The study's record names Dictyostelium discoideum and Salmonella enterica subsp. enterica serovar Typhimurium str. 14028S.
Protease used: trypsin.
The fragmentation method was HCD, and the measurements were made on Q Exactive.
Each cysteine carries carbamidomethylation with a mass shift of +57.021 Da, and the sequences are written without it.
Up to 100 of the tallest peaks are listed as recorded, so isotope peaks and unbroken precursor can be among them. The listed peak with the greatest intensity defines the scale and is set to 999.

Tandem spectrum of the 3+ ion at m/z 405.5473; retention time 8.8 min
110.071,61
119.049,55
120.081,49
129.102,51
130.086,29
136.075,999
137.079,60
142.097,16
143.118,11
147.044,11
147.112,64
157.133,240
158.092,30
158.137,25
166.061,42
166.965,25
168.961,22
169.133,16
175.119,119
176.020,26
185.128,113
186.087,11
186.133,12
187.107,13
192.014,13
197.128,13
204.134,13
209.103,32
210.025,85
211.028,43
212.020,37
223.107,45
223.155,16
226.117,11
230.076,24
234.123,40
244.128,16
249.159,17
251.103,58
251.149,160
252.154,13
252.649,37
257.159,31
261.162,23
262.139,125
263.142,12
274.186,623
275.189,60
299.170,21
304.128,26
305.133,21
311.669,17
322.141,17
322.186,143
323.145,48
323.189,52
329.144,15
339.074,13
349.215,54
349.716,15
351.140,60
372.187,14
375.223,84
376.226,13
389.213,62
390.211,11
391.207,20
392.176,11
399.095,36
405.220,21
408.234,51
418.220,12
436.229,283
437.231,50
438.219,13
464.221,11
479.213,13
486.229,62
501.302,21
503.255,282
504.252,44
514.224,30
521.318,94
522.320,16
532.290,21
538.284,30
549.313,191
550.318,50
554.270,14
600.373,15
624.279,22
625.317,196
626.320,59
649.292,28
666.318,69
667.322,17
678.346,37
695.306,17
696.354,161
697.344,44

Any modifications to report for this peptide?
No, none.

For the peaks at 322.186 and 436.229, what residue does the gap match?
Peak-to-peak difference 114.043; matches asparagine (N), residue mass 114.043.

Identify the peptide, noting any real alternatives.
IHANIYNDVR - 0.99

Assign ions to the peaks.
175.119 y1, 274.186 y2, 389.213 y3, 503.255 y4, 666.318 y5, 251.149 b2, 322.186 b3, 436.229 b4, 549.313 b5, 158.092 y1-NH3, 257.159 y2-NH3, 372.187 y3-NH3, 486.229 y4-NH3, 649.292 y5-NH3, 438.219 y7-H2O(2+), 418.220 b4-H2O, 532.290 b5-NH3, 223.155 a2, 408.234 a4, 521.318 a5, 186.087 int(AN), 209.103 int(HA), 230.076 int(ND), 299.170 int(ANI), 323.145 int(HAN), 329.144 int(NDV), 110.071 immonium H, 136.075 immonium Y, 137.079 immonium Y+i, 252.154 b2+i, 275.189 y2+i, 323.189 b3+i, 437.231 b4+i, 522.320 a5+i, 550.318 b5+i, 667.322 y5+i

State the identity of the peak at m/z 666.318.
m/z 666.318 is assigned as y5, that is, the last 5 residues (YNDVR), charge 1+.

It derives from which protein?
Methionine aminopeptidase 2 (metap2, Q55C21, Dictyostelium discoideum), residues 121 to 130.

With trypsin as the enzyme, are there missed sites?
No.

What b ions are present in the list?
b2, b3, b4 and b5.